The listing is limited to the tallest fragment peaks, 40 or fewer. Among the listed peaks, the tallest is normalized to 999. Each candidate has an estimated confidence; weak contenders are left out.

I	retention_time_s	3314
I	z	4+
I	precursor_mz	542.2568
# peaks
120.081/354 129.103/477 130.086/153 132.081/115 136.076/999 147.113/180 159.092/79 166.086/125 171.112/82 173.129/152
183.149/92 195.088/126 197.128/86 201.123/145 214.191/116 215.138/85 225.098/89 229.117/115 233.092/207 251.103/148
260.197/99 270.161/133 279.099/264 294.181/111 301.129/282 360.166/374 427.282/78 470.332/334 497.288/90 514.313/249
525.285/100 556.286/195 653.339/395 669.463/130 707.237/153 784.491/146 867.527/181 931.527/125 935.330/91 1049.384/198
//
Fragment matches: y1 +F at 166.086 | y3 +HG at 360.166 | y5 +PV at 556.286 | y6 +P at 653.339 | b6 at 707.237 | b9 +VEN at 1049.384 | internal PPV at 294.181 | imm(F) at 120.081
Top candidate: DDHSHDVENHIITPPVHGF 90%
PTMs: none
Molecular formula: C95H136N28O31
Theoretical neutral mass: 2164.9926 Da
Precursor error: +2.5 ppm
Explained intensity: 25%
Bond coverage: 6 of 18
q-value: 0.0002
Source protein: GPI anchored protein, putative (AFUA_4G09600, Q4WPK6)
Specificity: one end was not made by the enzyme

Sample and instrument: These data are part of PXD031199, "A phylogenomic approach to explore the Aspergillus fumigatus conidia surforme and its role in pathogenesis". Experimental condition: material: conidial surface peptides (trypsin shaving); medium: potato dextrose agar. Enzymatic digestion was performed using trypsin. MS instrument: Q Exactive HF.